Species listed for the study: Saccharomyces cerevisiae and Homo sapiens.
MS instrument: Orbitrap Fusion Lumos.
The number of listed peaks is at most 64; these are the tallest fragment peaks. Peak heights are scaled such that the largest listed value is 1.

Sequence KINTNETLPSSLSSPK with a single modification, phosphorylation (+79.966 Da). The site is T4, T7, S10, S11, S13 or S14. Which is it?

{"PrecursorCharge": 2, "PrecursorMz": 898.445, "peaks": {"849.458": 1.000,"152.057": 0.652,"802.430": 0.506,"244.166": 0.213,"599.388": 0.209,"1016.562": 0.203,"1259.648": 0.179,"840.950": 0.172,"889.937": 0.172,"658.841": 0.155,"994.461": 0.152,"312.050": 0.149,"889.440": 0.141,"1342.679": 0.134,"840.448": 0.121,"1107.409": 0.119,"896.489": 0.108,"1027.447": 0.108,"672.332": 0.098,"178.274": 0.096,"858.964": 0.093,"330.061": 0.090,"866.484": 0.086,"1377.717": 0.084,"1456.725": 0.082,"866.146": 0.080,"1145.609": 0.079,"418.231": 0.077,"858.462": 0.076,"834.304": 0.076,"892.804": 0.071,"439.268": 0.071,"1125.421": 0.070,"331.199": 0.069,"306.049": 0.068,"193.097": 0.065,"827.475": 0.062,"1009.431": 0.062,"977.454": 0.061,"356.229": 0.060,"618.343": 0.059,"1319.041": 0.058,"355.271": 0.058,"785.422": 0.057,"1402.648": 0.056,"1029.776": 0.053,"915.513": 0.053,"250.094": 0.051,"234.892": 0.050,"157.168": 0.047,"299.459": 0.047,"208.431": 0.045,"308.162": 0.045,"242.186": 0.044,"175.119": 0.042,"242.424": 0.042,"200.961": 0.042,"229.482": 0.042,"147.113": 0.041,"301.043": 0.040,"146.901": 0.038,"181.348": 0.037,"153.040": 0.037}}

The observation of y10 at 1016.562, y11 at 1145.609 and y12 at 1259.648 is consistent with T4 and inconsistent with T7. y8 at 802.430, y10 at 1016.562 and y12 at 1259.648 can be matched with the modification on T4, but not with it on S10. T4 fits y8 at 802.430, y10 at 1016.562 and y12 at 1259.648; the alternative, S11, fails to. Position of the modification: T4. Written out: KINT(ph)NETLPSSLSSPK.

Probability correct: 99%
Labelled peaks: 147.113 [y1] | 242.186 [b2] | 244.166 [y2] | 331.199 [y3] | 356.229 [b3] | 418.231 [y4] | 439.268 [b4-H3PO4] | 618.343 [y6] | 802.430 [y8] | 849.458 [parent-H3PO4++] | 889.440 [parent-H2O++] | 889.937 [parent-NH3++] | 896.489 [b8-H3PO4] | 915.513 [y9] | 994.461 [b8] | 1016.562 [y10] | 1145.609 [y11] | 1259.648 [y12] | 1342.679 [y13-H3PO4] | 1456.725 [y14-H3PO4]